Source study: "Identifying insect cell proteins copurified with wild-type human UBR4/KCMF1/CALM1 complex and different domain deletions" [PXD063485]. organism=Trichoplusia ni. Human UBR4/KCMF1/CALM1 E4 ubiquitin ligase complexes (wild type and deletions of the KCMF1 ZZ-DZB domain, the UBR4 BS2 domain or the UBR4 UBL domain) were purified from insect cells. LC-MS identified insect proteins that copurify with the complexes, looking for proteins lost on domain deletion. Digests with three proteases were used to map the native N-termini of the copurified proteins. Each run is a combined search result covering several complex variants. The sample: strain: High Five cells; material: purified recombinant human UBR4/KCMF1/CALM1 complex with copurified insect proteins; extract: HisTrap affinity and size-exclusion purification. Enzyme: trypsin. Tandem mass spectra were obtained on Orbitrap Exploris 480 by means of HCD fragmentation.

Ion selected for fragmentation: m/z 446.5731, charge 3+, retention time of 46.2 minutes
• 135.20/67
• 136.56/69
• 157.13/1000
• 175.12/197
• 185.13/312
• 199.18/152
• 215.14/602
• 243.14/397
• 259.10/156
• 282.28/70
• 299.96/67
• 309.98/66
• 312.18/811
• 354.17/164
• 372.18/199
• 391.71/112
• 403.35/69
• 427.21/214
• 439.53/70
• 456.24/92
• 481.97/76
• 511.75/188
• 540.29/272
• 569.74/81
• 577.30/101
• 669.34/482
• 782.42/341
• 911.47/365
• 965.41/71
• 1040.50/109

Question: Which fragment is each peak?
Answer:
- 175.12: y1+
- 312.18: y2+
- 427.21: y3+
- 540.29: y4+
- 669.34: y5+
- 782.42: y6+
- 391.71: y6++
- 911.47: y7+
- 456.24: y7++
- 1040.50: y8+
- 577.30: y9++
- 185.13: b2+
- 511.75: y8-H2O++
- 157.13: a2+
- 215.14: internal-LE-CO
- 243.14: internal-LE
- 259.10: internal-EE
- 354.17: internal-LEE-H2O
- 372.18: internal-LEE

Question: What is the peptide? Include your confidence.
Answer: ALLEELELDHR [99%]